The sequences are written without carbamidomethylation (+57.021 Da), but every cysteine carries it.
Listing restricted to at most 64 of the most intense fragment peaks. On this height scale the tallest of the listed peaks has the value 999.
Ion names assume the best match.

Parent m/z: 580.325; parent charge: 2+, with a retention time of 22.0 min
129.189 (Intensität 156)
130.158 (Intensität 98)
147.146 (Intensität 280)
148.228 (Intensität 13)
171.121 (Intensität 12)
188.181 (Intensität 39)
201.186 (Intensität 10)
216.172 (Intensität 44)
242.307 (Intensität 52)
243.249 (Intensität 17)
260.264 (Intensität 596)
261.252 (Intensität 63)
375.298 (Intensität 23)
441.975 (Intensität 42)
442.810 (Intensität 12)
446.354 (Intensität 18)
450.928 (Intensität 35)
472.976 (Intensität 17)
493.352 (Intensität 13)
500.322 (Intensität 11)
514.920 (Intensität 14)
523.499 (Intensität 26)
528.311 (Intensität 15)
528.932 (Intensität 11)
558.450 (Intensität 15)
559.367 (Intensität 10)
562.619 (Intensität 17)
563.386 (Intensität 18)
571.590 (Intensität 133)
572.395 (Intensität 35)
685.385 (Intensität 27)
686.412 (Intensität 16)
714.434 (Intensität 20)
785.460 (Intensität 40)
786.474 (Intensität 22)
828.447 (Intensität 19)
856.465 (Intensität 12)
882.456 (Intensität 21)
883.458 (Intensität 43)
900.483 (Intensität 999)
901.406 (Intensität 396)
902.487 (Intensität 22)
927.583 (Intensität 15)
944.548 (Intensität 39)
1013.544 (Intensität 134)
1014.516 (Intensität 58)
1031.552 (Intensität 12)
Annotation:
882.456,b9-18
944.548,y9
1013.544,b10
Suggested sequence: NTGARTLADIK, probability 60%
Observed mass: 1158.635 Da

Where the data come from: Recorded for this sample: run type: standard. For these spectra the fragmentation method was HCD. These are synthetic peptides, not a digest.